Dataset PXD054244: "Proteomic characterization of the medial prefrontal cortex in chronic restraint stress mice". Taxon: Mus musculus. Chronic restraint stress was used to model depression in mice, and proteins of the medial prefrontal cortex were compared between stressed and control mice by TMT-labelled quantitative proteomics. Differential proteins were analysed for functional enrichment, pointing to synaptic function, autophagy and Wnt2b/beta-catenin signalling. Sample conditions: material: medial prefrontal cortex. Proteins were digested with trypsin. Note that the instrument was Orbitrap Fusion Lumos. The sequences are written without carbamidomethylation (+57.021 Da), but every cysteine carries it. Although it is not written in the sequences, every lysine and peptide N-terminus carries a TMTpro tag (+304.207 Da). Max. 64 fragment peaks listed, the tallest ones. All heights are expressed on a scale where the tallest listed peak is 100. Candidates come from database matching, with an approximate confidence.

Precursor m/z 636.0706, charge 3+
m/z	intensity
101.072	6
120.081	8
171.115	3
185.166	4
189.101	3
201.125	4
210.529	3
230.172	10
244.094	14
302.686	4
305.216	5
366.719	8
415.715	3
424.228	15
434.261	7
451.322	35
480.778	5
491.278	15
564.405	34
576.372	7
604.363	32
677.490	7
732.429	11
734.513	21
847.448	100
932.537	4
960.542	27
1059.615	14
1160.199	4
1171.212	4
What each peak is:
  451.322 y1+
  564.405 y2+
  677.490 y3+
  734.513 y4+
  434.261 b1+
  491.278 b2+
  604.363 b3+
  732.429 b4+
  847.448 b5+
  960.542 b6+
  1059.615 b7+
  576.372 a3+
  932.537 a6+
  171.115 internal GL
  244.094 internal QD
  101.072 imm. Q
  305.216 intact tag
Rank 1: EGLQDIVIGIIK 99%
Modified residues: only the fixed ones
Elemental formula: C75[13C]14H154N16[15N]4O24
Precursor mass error: +5.4 ppm
Matched intensity: 82%
Bonds covered: 11 of 11
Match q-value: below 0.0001
Species: Mus musculus
Neutral mass: 1905.190 Da
Stretches of unproven order: none